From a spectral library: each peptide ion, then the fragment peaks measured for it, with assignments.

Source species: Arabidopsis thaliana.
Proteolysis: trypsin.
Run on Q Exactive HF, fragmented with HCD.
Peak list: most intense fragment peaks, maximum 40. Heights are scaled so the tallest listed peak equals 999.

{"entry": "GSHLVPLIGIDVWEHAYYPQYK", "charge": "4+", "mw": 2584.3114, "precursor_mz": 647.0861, "msms": [[183.150, 147], [187.108, 93], [209.104, 92, "internal HA"], [226.119, 421, "internal PQ"], [246.632, 152], [251.151, 85, "internal HL"], [282.120, 650, "b3"], [282.171, 78], [286.139, 340, "internal GID"], [296.166, 89, "b6++"], [302.146, 197], [302.188, 233], [310.176, 480, "y2"], [357.212, 75], [367.209, 270, "a4"], [379.173, 181], [385.209, 78, "internal GIDV"], [395.204, 836, "b4"], [463.268, 83], [464.265, 90], [466.280, 191, "a5"], [492.256, 368], [494.273, 999, "b5"], [535.293, 933, "y4"], [562.341, 221], [591.330, 93, "b6"], [605.337, 271], [698.353, 264, "y5"], [704.412, 490, "b7"], [850.357, 171], [861.414, 220, "y6"], [874.523, 93, "b9"], [901.383, 183], [908.424, 258], [932.457, 263, "y7"], [1064.446, 75], [1069.519, 266, "y8"], [1071.500, 196], [1198.561, 174, "y9"], [1234.558, 216]]}
Confidence in the match: very high, 99%